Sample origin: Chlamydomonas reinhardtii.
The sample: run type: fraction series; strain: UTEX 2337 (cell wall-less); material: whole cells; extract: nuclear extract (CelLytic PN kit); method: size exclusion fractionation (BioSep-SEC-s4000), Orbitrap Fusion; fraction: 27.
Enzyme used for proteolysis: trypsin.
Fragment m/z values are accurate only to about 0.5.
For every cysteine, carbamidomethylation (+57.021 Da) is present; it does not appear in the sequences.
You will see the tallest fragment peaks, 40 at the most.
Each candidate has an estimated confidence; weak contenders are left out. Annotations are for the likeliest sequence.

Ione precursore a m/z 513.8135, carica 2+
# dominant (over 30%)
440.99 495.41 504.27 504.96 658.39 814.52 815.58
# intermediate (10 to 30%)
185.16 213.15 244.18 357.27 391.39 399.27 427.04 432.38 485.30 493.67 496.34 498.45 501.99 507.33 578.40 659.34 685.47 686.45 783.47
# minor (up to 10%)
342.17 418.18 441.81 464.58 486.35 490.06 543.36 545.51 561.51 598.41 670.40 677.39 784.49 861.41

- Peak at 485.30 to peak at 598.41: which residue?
  With a residue mass of 113.08, leucine or isoleucine (L/I) matches the gap of 113.11.

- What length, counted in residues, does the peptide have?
  A total of 9 residues.

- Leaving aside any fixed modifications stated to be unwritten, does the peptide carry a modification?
  No reportable modification.

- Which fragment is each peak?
  814.52 [y7], 504.96 [prec-18^2], 815.58 [y7 isotope], 685.47 [y6], 213.15 [b2], 244.18 [y2], 783.47 [b7], 185.16 [a2], 485.30 [y4], 357.27 [y3], 686.45 [y6 isotope], 464.58 [y8^2], 670.40 [b6], 342.17 [b3], 784.49 [b7 isotope], 598.41 [y5]

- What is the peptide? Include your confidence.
  VLESIQIPK 0.99

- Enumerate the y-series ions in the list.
  y2, y3, y4, y5, y6, y7 and y8.